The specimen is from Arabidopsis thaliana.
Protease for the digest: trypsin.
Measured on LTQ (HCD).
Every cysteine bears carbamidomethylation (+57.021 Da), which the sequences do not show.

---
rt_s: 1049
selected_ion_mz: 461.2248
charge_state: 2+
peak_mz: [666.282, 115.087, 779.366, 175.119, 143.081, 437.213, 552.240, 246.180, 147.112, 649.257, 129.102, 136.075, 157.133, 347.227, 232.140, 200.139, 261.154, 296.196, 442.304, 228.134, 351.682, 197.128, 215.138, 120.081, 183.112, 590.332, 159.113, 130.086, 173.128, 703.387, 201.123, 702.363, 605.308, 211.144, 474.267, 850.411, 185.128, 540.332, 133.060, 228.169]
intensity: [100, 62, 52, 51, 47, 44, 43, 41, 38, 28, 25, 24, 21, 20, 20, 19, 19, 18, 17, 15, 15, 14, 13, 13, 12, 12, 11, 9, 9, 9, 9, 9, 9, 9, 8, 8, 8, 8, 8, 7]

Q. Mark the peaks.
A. 175.119 -> y1 +R | 437.213 -> y3 +FD | 552.240 -> y4 +D | 666.282 -> y5 +N | 779.366 -> y6 +L | 850.411 -> y7 +A | 143.081 -> b2 +AA | 649.257 -> y5-NH3 | 115.087 -> a2 | 228.169 -> a3 | 157.133 -> internal-AL-CO | 185.128 -> internal-AL | 200.139 -> internal-LN-CO | 228.134 -> internal-LN | 120.081 -> Imm-F

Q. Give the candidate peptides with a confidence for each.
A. AALNDFDR
Certainty: very strong, 99%

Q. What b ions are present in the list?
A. b2.

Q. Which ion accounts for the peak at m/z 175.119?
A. At m/z 175.119: y1, corresponding to the last residue (R), charge 1+.

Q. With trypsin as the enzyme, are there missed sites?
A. None were missed.